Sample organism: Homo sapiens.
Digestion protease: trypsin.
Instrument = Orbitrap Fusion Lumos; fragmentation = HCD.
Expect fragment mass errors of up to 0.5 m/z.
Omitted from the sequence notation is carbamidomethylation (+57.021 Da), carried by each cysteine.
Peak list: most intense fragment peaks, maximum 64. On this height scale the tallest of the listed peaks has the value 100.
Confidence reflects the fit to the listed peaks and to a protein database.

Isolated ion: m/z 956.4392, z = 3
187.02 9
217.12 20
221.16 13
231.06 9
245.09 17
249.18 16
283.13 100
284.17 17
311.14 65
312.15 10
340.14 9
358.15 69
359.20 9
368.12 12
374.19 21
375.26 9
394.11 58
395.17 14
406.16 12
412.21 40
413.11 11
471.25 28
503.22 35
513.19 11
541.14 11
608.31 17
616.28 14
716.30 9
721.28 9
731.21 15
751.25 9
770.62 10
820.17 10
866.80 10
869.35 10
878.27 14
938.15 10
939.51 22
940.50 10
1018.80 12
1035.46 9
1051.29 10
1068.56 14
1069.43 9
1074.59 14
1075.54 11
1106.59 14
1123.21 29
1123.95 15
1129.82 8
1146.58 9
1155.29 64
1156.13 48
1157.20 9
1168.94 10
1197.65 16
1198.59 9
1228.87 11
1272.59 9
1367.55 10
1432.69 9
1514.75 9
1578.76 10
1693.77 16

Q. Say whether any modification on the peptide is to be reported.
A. Yes (oxidation on M13).

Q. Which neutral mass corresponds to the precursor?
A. In daltons, 2866.296, from (m/z − 1.00728) × 3.

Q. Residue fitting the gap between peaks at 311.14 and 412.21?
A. Delta = 101.07; match: threonine (T) (residue mass 101.05).

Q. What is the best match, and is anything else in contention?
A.
  YFTFPFEEIDFSM[Oxidation]EESMIHLPNK | 99%

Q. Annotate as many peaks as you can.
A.
a2	283.13
b2	311.14
y3-H2O	340.14
y3	358.15
y3+i	359.20
b3-H2O	394.11
b3-H2O+i	395.17
b3	412.21
b3+i	413.11
y4	471.25
y5	608.31
y12(2+)	716.30
y19(3+)	770.62
y8	939.51
y8+i	940.50
y9	1068.56
y9+i	1069.43
y18(2+)	1106.59
y19(2+)	1155.29
y10	1197.65
y10+i	1198.59
y20(2+)	1228.87
y13	1578.76
y14	1693.77